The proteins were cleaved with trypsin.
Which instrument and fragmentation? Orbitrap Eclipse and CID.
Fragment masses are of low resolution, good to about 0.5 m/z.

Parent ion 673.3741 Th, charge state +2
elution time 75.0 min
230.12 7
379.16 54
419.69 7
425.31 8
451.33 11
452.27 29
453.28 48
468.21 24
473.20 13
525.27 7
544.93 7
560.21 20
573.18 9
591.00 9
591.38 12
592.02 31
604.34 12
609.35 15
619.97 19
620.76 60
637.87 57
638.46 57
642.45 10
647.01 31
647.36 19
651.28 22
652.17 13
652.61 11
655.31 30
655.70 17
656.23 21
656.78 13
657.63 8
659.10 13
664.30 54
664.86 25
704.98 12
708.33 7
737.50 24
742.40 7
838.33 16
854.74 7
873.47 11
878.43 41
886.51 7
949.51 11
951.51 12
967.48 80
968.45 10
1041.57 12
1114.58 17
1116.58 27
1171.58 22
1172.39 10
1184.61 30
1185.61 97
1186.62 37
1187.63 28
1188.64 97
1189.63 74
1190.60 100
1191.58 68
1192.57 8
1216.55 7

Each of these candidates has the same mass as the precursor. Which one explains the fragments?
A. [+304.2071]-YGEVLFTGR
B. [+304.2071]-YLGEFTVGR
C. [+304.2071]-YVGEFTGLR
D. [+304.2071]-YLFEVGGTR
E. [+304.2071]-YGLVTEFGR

Answer: E
Matching the b and y ions to the spectrum gives 5 for A, 6 for B, 3 for C, 3 for D and 12 for E.

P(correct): 0.99
Peak identities:
y3	379.16
b1	468.21
b2	525.27
y5	609.35
b3	638.46
precursor-H2O²⁺	664.30
y6	708.33
b4	737.50
b5	838.33
y8	878.43
b6-H2O	949.51
b6	967.48
b6+i	968.45
b7	1114.58
b8	1171.58
b8+i	1172.39